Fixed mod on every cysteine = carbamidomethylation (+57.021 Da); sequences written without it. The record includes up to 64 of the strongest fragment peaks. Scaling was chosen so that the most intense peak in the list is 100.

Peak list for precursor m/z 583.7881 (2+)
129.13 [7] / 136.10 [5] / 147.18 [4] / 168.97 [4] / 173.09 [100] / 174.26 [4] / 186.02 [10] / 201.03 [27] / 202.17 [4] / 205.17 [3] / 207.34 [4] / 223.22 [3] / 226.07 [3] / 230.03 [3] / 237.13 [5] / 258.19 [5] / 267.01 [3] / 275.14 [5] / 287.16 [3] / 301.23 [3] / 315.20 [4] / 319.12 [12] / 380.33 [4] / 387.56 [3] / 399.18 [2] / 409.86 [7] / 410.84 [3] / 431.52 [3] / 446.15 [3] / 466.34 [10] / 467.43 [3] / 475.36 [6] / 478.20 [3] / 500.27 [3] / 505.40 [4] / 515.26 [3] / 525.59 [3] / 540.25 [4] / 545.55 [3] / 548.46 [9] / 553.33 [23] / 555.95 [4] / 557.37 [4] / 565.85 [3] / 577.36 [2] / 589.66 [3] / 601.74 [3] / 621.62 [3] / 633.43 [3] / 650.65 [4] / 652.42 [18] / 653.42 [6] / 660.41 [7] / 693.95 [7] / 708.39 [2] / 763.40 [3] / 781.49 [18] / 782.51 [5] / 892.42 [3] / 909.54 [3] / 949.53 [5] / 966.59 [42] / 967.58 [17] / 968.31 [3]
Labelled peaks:
* 147.18 = y1 +K
* 319.12 = y3 +GD
* 466.34 = y4 +F
* 553.33 = y5 +S
* 652.42 = y6 +V
* 781.49 = y7 +E
* 909.54 = y8 +Q
* 966.59 = y9 +G
* 201.03 = b2 +SL
* 258.19 = b3 +G
* 515.26 = b5 +QE
* 129.13 = y1-H2O
* 301.23 = y3-H2O
* 763.40 = y7-H2O
* 949.53 = y9-NH3
* 173.09 = a2
* 467.43 = y4+i
* 653.42 = y6+i
* 782.51 = y7+i
* 967.58 = y9+i
Candidate: SLGQEVSFGDK
How sure: 0.99
PTMs: none
Monoisotopic mass: 1165.5615 Da
Mass error: +0.1 ppm
Residues whose order the peaks leave open: S1-L2, G9-D10

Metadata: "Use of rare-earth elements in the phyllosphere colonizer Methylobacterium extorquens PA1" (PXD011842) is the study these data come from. Source organism: Methylorubrum extorquens PA1. Experimental condition: strain: PA1; material: bacterial cells. Enzyme: trypsin. Data were collected with HCD fragmentation on Orbitrap Fusion. MS2 resolution: low (0.5 m/z tolerance).